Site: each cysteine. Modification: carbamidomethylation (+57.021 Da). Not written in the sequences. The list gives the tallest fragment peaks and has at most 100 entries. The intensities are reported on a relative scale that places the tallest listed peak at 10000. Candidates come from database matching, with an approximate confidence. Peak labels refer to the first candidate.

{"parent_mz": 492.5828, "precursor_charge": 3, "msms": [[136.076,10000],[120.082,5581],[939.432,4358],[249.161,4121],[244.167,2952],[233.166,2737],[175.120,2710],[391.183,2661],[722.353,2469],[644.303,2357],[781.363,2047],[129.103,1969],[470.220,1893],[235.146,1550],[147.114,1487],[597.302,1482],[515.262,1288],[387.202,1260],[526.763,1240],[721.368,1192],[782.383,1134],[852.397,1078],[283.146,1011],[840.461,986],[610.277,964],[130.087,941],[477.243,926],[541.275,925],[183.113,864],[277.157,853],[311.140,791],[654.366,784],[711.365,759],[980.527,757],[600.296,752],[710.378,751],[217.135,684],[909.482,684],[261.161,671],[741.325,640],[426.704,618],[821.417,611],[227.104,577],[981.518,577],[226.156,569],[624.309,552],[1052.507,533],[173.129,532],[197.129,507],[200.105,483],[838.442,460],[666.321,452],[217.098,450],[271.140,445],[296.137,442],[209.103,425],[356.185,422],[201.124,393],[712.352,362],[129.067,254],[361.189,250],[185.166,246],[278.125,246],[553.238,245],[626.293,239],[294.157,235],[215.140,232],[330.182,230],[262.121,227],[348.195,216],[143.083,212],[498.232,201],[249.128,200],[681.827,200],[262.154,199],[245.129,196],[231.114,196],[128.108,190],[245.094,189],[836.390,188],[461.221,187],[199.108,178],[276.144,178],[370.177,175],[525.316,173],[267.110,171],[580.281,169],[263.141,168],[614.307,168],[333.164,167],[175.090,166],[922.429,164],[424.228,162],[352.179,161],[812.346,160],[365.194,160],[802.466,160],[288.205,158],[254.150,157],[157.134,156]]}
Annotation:
175.120 y1 +R
387.202 y3 +PD
515.262 y4 +Q
644.303 y5 +E
781.363 y6 +H
391.183 y6^2
852.397 y7 +A
426.704 y7^2
939.432 y8 +S
470.220 y8^2
1052.507 y9 +I
526.763 y9^2
600.296 y10^2 +F
681.827 y11^2 +Y
277.157 b2 +LY
424.228 b3 +F
370.177 y3-17
498.232 y4-17
249.128 y4-18^2
626.293 y5-18
461.221 y8-18^2
249.161 a2
173.129 internal IS-28
183.113 internal IS-18
201.124 internal IS
209.103 internal AH
233.166 internal FI-28
261.161 internal FI
267.110 internal HE
278.125 internal SAH-18
283.146 internal YF-28
296.137 internal SAH
311.140 internal YF
330.182 internal FIS-18
348.195 internal FIS
120.082 Imm-F
136.076 Imm-Y
Suggested sequence: LYFISAHEQPDR
Assignment confidence: almost certain
Mods: none | Formula: C67H98N18O20 | Mass error: +4.1 ppm | Backbone bonds with an ion: 10 of 11 | Observed mass: 1474.727 Da

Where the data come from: The specimen is from Arabidopsis thaliana. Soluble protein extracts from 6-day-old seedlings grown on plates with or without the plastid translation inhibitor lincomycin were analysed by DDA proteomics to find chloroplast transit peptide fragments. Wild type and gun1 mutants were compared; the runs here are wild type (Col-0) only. Sample conditions: strain: Col-0; genotype: wild type; material: seedlings (cotyledons); treatment: none (no lincomycin); time: 6 days after sowing; extract: soluble protein fraction. Protein digestion was performed with trypsin. Which instrument? Q Exactive.